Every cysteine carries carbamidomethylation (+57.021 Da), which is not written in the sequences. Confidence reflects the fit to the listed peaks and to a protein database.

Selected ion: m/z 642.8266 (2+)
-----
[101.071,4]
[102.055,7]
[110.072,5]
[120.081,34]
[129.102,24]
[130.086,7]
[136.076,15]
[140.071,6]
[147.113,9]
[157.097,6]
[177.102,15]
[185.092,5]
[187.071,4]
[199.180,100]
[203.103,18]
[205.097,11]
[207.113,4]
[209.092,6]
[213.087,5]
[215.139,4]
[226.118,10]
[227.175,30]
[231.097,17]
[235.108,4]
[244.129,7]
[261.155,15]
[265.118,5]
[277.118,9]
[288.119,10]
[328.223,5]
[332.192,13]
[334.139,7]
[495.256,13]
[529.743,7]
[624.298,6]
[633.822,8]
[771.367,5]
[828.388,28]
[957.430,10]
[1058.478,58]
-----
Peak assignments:
199.180 → a(2)
1058.478 → y(9)
120.081 → imm F
227.175 → b(2)
828.388 → y(7)
129.102 → y(1)-H2O
203.103 → internal TE-CO
231.097 → internal TE
177.102 → internal GF-CO
136.076 → imm Y
261.155 → y(2)
495.256 → y(4)
332.192 → y(3)
205.097 → internal GF
957.430 → y(8)
288.119 → internal TEG
147.113 → y(1)
277.118 → internal FE
633.822 → precursor-H2O 2+
244.129 → y(2)-NH3
529.743 → y(9) 2+
130.086 → y(1)-NH3
334.139 → internal EGF
102.055 → imm E
624.298 → y(5)
328.223 → b(3)
213.087 → internal TE-H2O
771.367 → y(6)
207.113 → internal YA-CO
187.071 → internal EG
215.139 → internal IT
235.108 → internal YA
Plausible peptides:
1. LITEGFEYANK (0.99)
Modified residues: none | Mass error: -0.9 ppm | From protein: BMA-CCT-6, isoform a (bma-cct-6, A0A0K0IYN9) | Species: Brugia malayi | Measured neutral mass: 1283.639 Da

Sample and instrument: Source species: Brugia malayi. Conditions of this sample: material: microfilariae; time: microfilariae; treatment: PNGase F deglycosylation in 18O water; extract: total tryptic peptides (no enrichment). Protease: trypsin. The peptide ions were fragmented by HCD; the mass spectrometer was Q Exactive.